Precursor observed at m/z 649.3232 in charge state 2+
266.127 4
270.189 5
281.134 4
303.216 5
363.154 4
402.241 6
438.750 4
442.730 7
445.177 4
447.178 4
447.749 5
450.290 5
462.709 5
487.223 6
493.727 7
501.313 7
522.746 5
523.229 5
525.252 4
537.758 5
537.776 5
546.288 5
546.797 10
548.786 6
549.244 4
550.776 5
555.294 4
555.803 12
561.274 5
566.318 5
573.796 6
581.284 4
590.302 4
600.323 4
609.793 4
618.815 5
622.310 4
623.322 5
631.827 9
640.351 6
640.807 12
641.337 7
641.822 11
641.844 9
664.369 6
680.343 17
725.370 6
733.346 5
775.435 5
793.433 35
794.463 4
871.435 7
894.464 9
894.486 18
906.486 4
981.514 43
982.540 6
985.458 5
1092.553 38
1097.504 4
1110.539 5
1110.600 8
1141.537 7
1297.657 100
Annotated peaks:
303.216: y(2)
450.290: y(3)
680.343: y(5)
793.433: y(6)
894.464: y(7)
447.749: y(7)++
981.514: y(8)
555.294: y(9)++
733.346: b(7)
775.435: y(6)-H2O
1092.553: y(9)-NH3
546.288: y(9)-H2O++
590.302: y(10)-NH3++
487.223: b(5)-H2O
640.807: prec-NH3++
1297.657: prec
Interpretation: TSQSTIDDFRK, probability 0.99
Precursor mass error: +0.7 ppm
Share of listed intensity explained: 51%
Cleavages seen: 8 of 10
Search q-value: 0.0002
Precursor neutral mass: 1296.632 Da
Order taken from the database: T1-S2, R10-K11

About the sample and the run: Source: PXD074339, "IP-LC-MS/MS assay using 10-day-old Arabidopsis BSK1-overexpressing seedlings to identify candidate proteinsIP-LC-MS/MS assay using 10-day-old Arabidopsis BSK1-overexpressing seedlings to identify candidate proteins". This one is from Arabidopsis thaliana. Recorded for this sample: material: seedlings; time: 10 days; extract: anti-GFP immunoprecipitation. Digest: trypsin. Recorded with CID fragmentation (instrument: timsTOF Pro).